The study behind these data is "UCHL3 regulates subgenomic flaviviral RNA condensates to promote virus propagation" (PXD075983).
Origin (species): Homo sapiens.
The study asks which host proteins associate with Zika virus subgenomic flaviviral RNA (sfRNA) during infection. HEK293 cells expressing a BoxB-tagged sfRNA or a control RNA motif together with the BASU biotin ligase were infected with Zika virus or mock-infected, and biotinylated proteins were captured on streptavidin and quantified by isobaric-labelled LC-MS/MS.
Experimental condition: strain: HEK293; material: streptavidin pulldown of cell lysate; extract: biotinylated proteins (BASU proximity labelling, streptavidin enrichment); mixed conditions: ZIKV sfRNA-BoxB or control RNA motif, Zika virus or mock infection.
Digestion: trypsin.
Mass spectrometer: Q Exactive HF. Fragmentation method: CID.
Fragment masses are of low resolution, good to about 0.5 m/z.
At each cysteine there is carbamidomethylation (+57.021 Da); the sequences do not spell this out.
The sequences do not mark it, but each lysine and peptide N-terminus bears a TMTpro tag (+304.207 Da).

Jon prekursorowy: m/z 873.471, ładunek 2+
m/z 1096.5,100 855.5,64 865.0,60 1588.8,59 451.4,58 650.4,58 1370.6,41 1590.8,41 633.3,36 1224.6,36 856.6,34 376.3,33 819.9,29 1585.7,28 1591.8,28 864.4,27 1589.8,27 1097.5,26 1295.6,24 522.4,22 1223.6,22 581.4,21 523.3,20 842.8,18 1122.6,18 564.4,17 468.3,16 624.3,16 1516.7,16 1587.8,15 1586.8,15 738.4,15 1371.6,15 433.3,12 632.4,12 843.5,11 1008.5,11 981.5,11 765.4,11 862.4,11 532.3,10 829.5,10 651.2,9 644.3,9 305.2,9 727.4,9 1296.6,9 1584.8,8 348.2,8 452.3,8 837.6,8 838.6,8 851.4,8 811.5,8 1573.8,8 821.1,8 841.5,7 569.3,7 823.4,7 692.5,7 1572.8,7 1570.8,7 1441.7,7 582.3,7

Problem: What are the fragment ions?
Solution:
451.4: y1
522.4: y2
650.4: y3
765.4: y4
1008.5: y6
1122.6: y7
1223.6: y8
1370.6: y9
376.3: b1
523.3: b2
624.3: b3
738.4: b4
981.5: b6
1096.5: b7
1224.6: b8
1295.6: b9
433.3: y1-H2O
632.4: y3-H2O
633.3: y3-NH3
862.4: y5-NH3
348.2: a1
864.4: parent-H2O²⁺
452.3: y1+i
651.2: y3+i
1097.5: b7+i
1296.6: b9+i
1371.6: y9+i

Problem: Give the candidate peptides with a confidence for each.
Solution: AFTNENDQAK (0.99)

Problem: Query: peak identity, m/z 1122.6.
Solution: m/z 1122.6 is labelled y7, which refers to the last 7 residues (NENDQAK), charge 1+.

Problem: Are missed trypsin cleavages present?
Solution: No site was missed.